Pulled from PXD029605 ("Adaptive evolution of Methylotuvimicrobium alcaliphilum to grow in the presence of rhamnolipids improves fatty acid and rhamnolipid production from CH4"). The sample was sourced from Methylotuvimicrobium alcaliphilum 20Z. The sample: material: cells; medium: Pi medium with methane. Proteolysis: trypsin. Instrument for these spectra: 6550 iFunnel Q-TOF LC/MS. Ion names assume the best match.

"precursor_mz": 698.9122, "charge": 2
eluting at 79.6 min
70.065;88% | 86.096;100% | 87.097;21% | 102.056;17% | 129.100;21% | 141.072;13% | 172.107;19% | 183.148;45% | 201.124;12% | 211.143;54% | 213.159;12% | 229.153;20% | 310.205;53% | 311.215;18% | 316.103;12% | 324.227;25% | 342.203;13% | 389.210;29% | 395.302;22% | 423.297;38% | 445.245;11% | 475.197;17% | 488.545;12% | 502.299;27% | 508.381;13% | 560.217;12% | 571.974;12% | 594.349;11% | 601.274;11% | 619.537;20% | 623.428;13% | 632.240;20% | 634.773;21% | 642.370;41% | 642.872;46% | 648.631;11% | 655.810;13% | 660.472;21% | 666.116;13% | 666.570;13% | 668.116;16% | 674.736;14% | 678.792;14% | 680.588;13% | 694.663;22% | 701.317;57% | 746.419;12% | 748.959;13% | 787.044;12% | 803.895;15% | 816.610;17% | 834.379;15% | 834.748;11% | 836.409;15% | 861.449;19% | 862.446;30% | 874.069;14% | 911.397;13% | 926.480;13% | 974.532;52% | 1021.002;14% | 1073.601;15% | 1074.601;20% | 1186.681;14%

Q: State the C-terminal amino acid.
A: K, lysine.

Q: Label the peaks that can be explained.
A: y4 at 389.21, y5 +L at 502.30, y7 +MI at 746.42, y8 +D at 861.45, y9 +I at 974.53, y10 +V at 1073.60, y11 +L at 1186.68, y12^2 +P at 642.37, b2 +LP at 211.14, b3 +L at 324.23, b4 +V at 423.30, y1-18 at 129.10, a2 at 183.15, a4 at 395.30, immonium P at 70.07, immonium L/I at 86.10, y12^2 iso1 at 642.87

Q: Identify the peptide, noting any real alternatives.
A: LPLVIDMILAGNK
Match confidence: 0.99

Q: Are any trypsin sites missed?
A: Count: 0.

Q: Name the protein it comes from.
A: Pyruvate, phosphate dikinase (PPDK, G4T0V6), residues 571 to 583.

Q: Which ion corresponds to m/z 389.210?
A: mz=389.210; ion=y4; description=the last 4 residues (AGNK), charge 1+

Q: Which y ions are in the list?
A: y4, y5, y7, y8, y9, y10, y11 and y12.